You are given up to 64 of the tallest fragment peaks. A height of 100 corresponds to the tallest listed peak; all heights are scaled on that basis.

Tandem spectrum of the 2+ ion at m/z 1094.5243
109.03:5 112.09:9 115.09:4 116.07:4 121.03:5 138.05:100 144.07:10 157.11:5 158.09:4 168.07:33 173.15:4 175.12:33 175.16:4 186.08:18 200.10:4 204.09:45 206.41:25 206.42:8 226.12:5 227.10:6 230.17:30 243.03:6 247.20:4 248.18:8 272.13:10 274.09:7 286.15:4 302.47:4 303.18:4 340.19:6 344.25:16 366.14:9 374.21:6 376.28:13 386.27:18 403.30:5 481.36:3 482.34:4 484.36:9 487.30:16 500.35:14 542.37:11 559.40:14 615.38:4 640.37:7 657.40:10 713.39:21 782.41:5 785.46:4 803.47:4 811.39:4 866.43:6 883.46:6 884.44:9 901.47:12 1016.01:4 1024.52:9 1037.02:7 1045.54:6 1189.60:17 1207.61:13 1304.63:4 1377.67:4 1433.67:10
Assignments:
mz,ion
175.12,y1 +R
303.18,y2 +Q
374.21,y3 +A
487.30,y4 +L
713.39,y6 +PE
386.27,b1 +(+229.16)-R
542.37,b2 +R
657.40,b3 +D
901.47,b5 +ED
157.11,y1-H2O
158.09,y1-NH3
286.15,y2-NH3
782.41,y7-H3PO4
1189.60,y10-H3PO4
1304.63,y11-H3PO4
1433.67,y12-H3PO4
640.37,b3-NH3
883.46,b5-H2O
884.44,b5-NH3
1377.67,b9-H3PO4
1045.54,p-H3PO4(2+)
340.19,int(PEL)
112.09,immonium R-NH3
230.17,whole tag
Assignment: (+229.16)-RRDEDMLYS(+79.97)PELAQR - 99%
Mods: a TMT 6/10/11-plex tag on the N-terminus and phosphorylation on S9; Chemical formula: C86[13C]4H148N26[15N]O32PS; Monoisotopic mass: 2187.0347 Da; Precursor mass error: -0.3 ppm; Intensity explained: 36%; Bond coverage: 9 of 14; Protein: WW domain-binding protein 11 (WBP11, Q9Y2W2); Location: 229-243; Organism: Homo sapiens; Precursor neutral mass: 2187.034 Da

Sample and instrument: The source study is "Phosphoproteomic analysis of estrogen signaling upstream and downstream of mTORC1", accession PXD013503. This sample is of Homo sapiens origin. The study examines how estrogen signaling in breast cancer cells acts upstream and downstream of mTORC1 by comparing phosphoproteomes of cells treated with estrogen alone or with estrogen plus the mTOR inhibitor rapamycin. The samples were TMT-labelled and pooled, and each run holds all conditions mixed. Recorded for this sample: strain: MCF-7; material: cells; mixed conditions: estrogen; estrogen plus rapamycin. Acquisition instrument: Q Exactive.